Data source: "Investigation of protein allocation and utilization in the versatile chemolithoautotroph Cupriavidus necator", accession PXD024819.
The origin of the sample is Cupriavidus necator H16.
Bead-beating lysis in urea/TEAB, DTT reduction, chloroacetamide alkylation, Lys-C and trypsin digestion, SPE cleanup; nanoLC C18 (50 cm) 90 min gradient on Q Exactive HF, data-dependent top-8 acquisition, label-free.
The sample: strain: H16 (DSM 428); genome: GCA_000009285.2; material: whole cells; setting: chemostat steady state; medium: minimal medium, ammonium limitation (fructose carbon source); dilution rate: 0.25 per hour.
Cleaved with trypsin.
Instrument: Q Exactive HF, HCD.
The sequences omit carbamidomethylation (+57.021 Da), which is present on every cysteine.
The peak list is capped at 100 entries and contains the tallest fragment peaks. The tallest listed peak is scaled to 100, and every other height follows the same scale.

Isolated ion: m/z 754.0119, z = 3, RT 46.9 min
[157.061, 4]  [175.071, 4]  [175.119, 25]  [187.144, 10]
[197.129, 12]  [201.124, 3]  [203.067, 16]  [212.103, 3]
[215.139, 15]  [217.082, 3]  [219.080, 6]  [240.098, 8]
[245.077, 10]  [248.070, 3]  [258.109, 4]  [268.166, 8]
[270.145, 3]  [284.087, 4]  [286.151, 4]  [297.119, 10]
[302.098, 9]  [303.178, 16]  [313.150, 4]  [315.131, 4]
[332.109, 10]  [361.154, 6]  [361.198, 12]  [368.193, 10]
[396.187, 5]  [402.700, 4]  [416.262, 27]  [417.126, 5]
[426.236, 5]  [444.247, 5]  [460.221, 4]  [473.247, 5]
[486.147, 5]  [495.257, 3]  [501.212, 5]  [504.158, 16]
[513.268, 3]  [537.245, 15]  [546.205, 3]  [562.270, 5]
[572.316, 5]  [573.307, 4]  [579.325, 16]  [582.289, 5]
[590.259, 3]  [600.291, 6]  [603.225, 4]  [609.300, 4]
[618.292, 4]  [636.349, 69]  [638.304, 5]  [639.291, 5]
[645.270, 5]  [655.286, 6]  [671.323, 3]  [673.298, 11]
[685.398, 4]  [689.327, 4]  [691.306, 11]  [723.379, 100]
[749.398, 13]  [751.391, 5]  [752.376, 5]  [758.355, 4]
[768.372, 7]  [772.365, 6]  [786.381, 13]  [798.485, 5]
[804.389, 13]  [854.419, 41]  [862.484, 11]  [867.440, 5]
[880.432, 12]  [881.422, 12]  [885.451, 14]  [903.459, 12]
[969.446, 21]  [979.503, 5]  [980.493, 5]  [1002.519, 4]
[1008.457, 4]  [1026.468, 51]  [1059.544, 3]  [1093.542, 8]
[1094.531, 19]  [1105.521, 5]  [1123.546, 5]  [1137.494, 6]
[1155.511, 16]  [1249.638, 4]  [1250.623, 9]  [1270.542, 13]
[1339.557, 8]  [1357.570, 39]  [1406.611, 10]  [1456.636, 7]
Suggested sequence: LTASASCLVSDEGDMSGYLQR (prob. 99%)
Chemical formula: C92H150N26O36S2
Monoisotopic mass: 2259.0147 Da
Explained intensity: 67%
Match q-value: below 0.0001
Taxon: Cupriavidus necator
Precursor neutral mass: 2259.014 Da
Marked peaks:
175.071 int(SD-CO)
175.119 y1
187.144 a2
197.129 b2-H2O
203.067 int(SD)
215.139 b2
217.082 int(DE-CO)
219.080 int(MS)
245.077 int(DE)
248.070 int(SC)
268.166 b3-H2O
284.087 int(DEG-H2O)
286.151 y2-NH3
302.098 int(DEG)
303.178 y2
332.109 int(SDE)
361.154 int(SCL)
416.262 y3
417.126 int(DEGD)
426.236 b5-H2O
444.247 b5
460.221 int(SCLV)
513.268 b6-H2O
579.325 y4
636.349 y5
673.298 b7-H2O
691.306 b7
723.379 y6
786.381 b8-H2O
804.389 b8
854.419 y7
885.451 b9-H2O
903.459 b9
969.446 y8
1008.457 y9-H2O
1026.468 y9
1105.521 b11
1137.494 y10-H2O
1155.511 y10
1270.542 y11
1339.557 y12-H2O
1357.570 y12
1406.611 b14
1456.636 y13